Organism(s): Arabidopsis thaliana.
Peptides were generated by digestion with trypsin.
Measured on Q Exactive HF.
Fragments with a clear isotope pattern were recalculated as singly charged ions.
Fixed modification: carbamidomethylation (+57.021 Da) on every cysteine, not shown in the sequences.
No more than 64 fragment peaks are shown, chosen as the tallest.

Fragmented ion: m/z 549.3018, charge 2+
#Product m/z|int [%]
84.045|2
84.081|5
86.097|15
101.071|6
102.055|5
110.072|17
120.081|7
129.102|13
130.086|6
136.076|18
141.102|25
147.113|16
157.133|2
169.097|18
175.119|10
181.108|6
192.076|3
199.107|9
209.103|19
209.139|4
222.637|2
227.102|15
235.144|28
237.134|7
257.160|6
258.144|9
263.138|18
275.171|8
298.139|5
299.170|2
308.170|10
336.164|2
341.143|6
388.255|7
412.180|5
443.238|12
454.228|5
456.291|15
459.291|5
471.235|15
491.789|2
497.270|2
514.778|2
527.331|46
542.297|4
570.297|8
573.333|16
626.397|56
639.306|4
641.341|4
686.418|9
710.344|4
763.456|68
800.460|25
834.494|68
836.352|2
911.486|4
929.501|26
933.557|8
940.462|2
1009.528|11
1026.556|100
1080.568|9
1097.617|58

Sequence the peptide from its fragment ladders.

Precursor (2+) at m/z 549.3018: neutral mass 1096.589 Da.

In the y series, reading runs from the C-terminus and begins at water plus a proton (19.018):
y1 147.113: +128.095 = K
y2 275.171: +128.058 = Q
y3 388.255: +113.084 = L/I
y4 459.291: +71.036 = A
y5 573.333: +114.042 = N
y6 686.418: +113.085 = L/I
y7 800.460: +114.042 = N
y8 929.501: +129.041 = E
y9 1026.556: +97.055 = P
Mass difference, last y ion to MH+: 71.04 = A

The b series is read from the N-terminus and starts from a proton (1.007):
b2 169.097: +168.090 = a gap, perhaps A + P
b3 298.139: +129.042 = E
b4 412.180: +114.041 = N
b6 639.306: +227.126 = a gap, perhaps A + R, or L/I + N, or Q + V
b7 710.344: +71.038 = A
Delta (MH+ - H2O - last b): 369.24 = unidentified residues

The matched sequence, APENINALQK, has a theoretical mass of 1096.588 Da. Note that the steps do not separate L from I.

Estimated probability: 0.99
Fragment annotation: 1026.556 y9 | 929.501 y8 | 800.460 y7 | 141.102 a2 | 169.097 b2 | 573.333 y5 | 147.113 y1 | 86.097 imm. L/I | 129.102 y1-H2O | 1009.528 y9-NH3 | 686.418 y6 | 258.144 y2-NH3 | 275.171 y2 | 388.255 y3 | 130.086 y1-NH3 | 101.071 imm. Q | 257.160 y2-H2O | 341.143 int(PEN) | 454.228 int(PENI) | 459.291 y4 | 84.081 imm. K-NH3 | 298.139 b3 | 412.180 b4 | 102.055 imm. E | 710.344 b7 | 639.306 b6 | 911.486 y8-H2O | 299.170 int(INA) | 84.045 imm. E-H2O